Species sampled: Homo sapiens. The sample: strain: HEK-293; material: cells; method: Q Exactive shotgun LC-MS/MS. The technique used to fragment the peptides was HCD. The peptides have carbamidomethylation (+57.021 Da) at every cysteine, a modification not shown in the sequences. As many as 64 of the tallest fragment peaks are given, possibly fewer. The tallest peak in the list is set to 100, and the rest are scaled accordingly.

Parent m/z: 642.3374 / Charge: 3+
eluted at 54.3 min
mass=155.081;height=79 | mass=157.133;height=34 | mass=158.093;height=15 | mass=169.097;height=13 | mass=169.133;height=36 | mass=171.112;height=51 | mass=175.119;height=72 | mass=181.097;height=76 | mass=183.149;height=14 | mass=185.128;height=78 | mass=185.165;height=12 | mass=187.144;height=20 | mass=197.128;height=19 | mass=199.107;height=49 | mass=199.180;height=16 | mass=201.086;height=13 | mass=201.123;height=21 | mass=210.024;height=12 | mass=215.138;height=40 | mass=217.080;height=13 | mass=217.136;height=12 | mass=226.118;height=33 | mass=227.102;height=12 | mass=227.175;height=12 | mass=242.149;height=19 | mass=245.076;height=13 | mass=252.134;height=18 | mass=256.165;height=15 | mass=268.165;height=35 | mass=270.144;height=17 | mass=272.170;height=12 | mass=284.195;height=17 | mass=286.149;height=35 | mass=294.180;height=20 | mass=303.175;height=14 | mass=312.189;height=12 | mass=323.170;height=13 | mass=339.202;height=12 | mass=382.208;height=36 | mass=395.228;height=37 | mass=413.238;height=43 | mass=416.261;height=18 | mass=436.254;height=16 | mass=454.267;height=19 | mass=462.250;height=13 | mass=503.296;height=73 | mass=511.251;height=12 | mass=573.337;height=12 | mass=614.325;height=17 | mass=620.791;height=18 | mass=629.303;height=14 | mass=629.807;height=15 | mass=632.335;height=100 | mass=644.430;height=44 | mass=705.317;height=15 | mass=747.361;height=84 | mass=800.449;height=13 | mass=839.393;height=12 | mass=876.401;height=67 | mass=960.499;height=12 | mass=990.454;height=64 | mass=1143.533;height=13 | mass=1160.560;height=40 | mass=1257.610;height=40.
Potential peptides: {"IAAPTITPGLNEDESLQR": "very strong"}
Molecular formula: C82H137N23O30; Mass error: +0.1 ppm; Matched intensity: 79%; From protein: Peripheral plasma membrane protein CASK (CASK, O14936); Protein positions: 857-874; Species: Homo sapiens; Neutral mass: 1923.990 Da
Peak labels: y1 175.119, y2 303.175, y3 416.261, y4 503.296, y5 632.335, y6 747.361, y7 876.401, y8 990.454, y10 1160.560, y11 1257.610, y11²⁺ 629.303, b2 185.128, b3 256.165, b5 454.267, y1-NH3 158.093, y2-NH3 286.149, y5-H2O 614.325, y10-NH3 1143.533, y11-NH3²⁺ 620.791, b5-H2O 436.254, a2 157.133, PG internal 155.081, AP internal 169.097, GL internal 171.112, PT-H2O internal 181.097, TI-CO internal 187.144, TI-H2O internal 197.128, PT internal 199.107, SL internal 201.123, TI internal 215.138, ES internal 217.080, LQ internal 242.149, ED internal 245.076, APT-H2O internal 252.134, PGL internal 268.165, APT internal 270.144, PTI-H2O internal 294.180, PTI internal 312.189, PGLN internal 382.208, PTIT internal 413.238, PGLNE internal 511.251, y11²⁺ isotope 629.807